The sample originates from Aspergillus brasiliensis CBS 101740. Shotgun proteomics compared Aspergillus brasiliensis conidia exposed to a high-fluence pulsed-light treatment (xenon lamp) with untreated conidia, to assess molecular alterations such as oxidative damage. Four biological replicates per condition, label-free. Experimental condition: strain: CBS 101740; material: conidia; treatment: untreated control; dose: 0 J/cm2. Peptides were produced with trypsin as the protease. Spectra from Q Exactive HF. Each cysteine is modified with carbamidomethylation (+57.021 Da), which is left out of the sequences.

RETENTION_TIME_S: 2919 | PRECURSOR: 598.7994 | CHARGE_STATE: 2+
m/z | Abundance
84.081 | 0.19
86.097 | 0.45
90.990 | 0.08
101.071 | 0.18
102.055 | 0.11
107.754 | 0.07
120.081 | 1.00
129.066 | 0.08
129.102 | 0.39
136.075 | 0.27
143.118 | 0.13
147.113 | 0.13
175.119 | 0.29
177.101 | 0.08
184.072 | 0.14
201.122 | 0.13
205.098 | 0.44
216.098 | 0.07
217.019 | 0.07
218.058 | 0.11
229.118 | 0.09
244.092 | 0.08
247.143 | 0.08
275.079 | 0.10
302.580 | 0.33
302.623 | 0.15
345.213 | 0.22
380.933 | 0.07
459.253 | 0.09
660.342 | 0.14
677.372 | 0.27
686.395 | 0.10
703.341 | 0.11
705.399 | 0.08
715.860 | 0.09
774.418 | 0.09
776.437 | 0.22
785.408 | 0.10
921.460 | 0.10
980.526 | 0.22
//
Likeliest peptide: FGATDFVNPTK
Reliability: high
Alternative assignments: none
Modifications: none; Molecular formula: C55H81N13O17; Calculated mass: 1195.5873 Da; Precursor mass error: -2.6 ppm; Intensity explained: 38%; Cleavages seen: 6 of 10; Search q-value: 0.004; Observed mass: 1195.584 Da; Order taken from the database: F1-G2, T4-D5, F6-V7, P9-T10
Labelled peaks: 120.081: imm. F; 205.098: b(2); 129.102: y(1)-H2O; 345.213: y(3); 84.081: imm. K-NH3; 147.113: y(1); 921.460: y(8); 459.253: y(4); 177.101: a(2); 705.399: y(6)
Likely co-fragmented peptide: GCGFVQFVQR/2 at m/z 599.30, with 175.119: y(1); 218.058: b(2); 275.079: b(3); 677.372: y(5); 776.437: y(6); 980.526: y(8)